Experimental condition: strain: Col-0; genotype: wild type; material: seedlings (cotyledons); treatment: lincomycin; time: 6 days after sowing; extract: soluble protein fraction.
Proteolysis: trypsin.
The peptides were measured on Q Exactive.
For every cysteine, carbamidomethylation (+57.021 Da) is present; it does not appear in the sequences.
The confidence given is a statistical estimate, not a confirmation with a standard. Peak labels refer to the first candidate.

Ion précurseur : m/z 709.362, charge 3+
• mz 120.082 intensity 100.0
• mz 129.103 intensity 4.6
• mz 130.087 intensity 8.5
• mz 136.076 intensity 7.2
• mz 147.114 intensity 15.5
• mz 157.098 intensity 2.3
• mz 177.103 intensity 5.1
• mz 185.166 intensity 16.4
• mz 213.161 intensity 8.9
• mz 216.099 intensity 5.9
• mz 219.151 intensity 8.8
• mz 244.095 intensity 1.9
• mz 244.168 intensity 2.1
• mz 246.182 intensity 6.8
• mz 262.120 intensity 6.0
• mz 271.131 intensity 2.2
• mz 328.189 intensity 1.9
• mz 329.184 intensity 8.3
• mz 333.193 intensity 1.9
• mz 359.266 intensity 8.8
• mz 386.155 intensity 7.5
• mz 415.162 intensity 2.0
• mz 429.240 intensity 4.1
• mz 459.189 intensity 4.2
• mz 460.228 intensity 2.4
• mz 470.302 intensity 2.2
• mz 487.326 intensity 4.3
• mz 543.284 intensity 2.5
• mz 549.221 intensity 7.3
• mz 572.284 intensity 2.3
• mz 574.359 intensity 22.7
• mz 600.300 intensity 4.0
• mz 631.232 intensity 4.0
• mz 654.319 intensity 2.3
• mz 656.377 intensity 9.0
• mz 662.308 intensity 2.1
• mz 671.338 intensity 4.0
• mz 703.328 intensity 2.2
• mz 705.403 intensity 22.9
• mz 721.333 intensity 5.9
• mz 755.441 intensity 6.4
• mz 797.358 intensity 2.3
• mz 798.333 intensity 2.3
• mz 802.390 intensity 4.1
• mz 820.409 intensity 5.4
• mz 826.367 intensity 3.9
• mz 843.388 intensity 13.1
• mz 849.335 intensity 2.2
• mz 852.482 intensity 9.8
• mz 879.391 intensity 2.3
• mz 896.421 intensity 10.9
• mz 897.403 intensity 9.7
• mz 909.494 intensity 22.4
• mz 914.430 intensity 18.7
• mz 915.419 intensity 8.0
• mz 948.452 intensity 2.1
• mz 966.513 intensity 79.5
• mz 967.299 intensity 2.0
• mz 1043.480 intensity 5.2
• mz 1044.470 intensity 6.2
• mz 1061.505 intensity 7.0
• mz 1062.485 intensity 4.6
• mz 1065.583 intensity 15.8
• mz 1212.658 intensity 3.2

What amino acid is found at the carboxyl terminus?
Lysine, written K.

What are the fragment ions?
{"147.114": "y(1)", "246.182": "y(2)", "359.266": "y(3)", "487.326": "y(4)", "244.168": "y(4)^2", "574.359": "y(5)", "705.403": "y(6)", "852.482": "y(7)", "909.494": "y(8)", "966.513": "y(9)", "1065.583": "y(10)", "1212.658": "y(11)", "213.161": "b(2)", "328.189": "b(3)", "429.240": "b(4)", "543.284": "b(5)", "600.300": "b(6)", "671.338": "b(7)", "843.388": "b(9)", "914.430": "b(10)", "1061.505": "b(11)", "129.103": "y(1)-H2O", "130.087": "y(1)-NH3", "470.302": "y(4)-NH3", "948.452": "y(19)-H2O^2", "654.319": "b(7)-NH3", "826.367": "b(9)-NH3", "896.421": "b(10)-H2O", "897.403": "b(10)-NH3", "1043.480": "b(11)-H2O", "1044.470": "b(11)-NH3", "185.166": "a(2)", "157.098": "int. VG", "216.099": "int. TN", "244.095": "int. AGD", "262.120": "int. GGF", "329.184": "int. SQL", "460.228": "int. MSQL", "120.082": "Imm-F"}

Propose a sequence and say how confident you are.
- LVDTNGAGDAFVGGFMSQLVK, 99%

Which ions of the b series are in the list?
b2, b3, b4, b5, b6, b7, b9, b10 and b11.

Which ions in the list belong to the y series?
y1, y2, y3, y4, y5, y6, y7, y8, y9, y10 and y11.

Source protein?
Adenosine kinase 2 (ADK2, Q9LZG0), residues 292 to 312 (shared; other genes: 3).

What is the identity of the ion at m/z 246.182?
At m/z 246.182 the ion is y(2), which denotes the last 2 residues (VK), charge 1+.